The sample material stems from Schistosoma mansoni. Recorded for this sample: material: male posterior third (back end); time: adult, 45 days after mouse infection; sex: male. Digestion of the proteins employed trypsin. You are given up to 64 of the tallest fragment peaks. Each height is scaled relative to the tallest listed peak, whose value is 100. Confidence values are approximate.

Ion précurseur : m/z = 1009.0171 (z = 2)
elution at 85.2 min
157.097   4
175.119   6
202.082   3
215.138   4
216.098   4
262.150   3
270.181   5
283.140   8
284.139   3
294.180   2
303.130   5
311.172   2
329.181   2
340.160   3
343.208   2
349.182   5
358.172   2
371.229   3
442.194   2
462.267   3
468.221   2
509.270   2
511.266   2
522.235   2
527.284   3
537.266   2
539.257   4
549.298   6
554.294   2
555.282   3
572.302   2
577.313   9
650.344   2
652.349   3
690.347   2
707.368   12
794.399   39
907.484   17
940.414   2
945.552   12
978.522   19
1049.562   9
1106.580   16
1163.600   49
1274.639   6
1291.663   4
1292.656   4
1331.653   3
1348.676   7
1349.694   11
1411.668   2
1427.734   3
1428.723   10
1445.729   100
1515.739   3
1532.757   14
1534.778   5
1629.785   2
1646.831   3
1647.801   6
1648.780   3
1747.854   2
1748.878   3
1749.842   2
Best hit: GVLTNSPGQGGAAISGTSLSSR
Match probability: 99%
Mods: none
Molecular formula: C82H141N27O32
Theoretical neutral mass: 2016.0236 Da
Error: -2.0 ppm
Bond coverage: 20 of 21
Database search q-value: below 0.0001
Protein: Histone H2A (G4VN61)
Neutral mass: 2016.020 Da
Residues whose order the peaks leave open: G1-V2
Annotation:
b2 157.097
y1 175.119
int. NS 202.082
int. LT 215.138
int. TN 216.098
y2 262.150
b3 270.181
int. PGQ 283.140
int. TNS 303.130
int. LTN-H2O 311.172
int. LTN 329.181
int. PGQG 340.160
y3 349.182
b4 371.229
y4 462.267
int. PGQGGA 468.221
y5 549.298
b6-H2O 554.294
b6-NH3 555.282
b6 572.302
y6 650.344
y7-NH3 690.347
y7 707.368
y8 794.399
y9 907.484
y10 978.522
y11 1049.562
y12 1106.580
y13 1163.600
y14-NH3 1274.639
y14 1291.663
b15-H2O 1292.656
y15-NH3 1331.653
y15 1348.676
y16-H2O 1427.734
y16 1445.729
y17-NH3 1515.739
y17 1532.757
y18-NH3 1629.785
y19 1747.854